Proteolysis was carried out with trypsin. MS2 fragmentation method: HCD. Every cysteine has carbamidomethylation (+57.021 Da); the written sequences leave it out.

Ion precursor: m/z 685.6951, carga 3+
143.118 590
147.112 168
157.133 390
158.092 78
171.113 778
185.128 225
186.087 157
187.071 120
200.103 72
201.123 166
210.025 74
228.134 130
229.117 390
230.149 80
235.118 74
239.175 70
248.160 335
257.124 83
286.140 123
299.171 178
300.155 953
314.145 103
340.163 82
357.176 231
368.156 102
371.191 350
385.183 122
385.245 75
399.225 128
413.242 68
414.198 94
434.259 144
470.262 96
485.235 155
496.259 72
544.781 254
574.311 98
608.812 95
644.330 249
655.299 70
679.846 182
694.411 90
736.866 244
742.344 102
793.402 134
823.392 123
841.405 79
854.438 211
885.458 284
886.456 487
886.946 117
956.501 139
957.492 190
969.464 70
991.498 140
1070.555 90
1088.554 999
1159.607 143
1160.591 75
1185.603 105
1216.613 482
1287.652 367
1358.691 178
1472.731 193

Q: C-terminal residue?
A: K, that is, lysine.

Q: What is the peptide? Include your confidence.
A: VAIDAINAAGAPHCFLSVTK
Certainty: 99%

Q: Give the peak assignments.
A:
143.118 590 [a2]
147.112 168 [y1]
157.133 390 [internal-AI-CO]
158.092 78 [internal-NA-CO]
171.113 778 [b2]
185.128 225 [internal-AI]
186.087 157 [internal-NA]
187.071 120 [internal-DA]
200.103 72 [internal-AAG]
201.123 166 [internal-LS]
210.025 74 [?]
228.134 130 [internal-IN]
229.117 390 [internal-ID]
230.149 80 [y2-H2O]
235.118 74 [internal-PH]
239.175 70 [?]
248.160 335 [y2]
257.124 83 [internal-NAA]
286.140 123 [?]
299.171 178 [internal-AIN]
300.155 953 [internal-AID]
314.145 103 [internal-NAAG]
340.163 82 [?]
357.176 231 [?]
368.156 102 [?]
371.191 350 [internal-AIDA]
385.183 122 [?]
385.245 75 [?]
399.225 128 [b4]
413.242 68 [internal-IDAI]
414.198 94 [internal-DAIN]
434.259 144 [y4]
470.262 96 [b5]
485.235 155 [?]
496.259 72 [y8²⁺]
544.781 254 [y9²⁺]
574.311 98 [?]
608.812 95 [y11²⁺]
644.330 249 [y12²⁺]
655.299 70 [internal-PHCFL]
679.846 182 [y13²⁺]
694.411 90 [y6]
736.866 244 [y14²⁺]
742.344 102 [?]
793.402 134 [y15²⁺]
823.392 123 [?]
841.405 79 [?]
854.438 211 [y7]
885.458 284 [?]
886.456 487 [y17²⁺]
886.946 117 [?]
956.501 139 [?]
957.492 190 [?]
969.464 70 [?]
991.498 140 [y8]
1070.555 90 [y9-H2O]
1088.554 999 [y9]
1159.607 143 [y10]
1160.591 75 [?]
1185.603 105 [?]
1216.613 482 [y11]
1287.652 367 [y12]
1358.691 178 [y13]
1472.731 193 [y14]

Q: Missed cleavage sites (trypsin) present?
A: Missed sites: 0.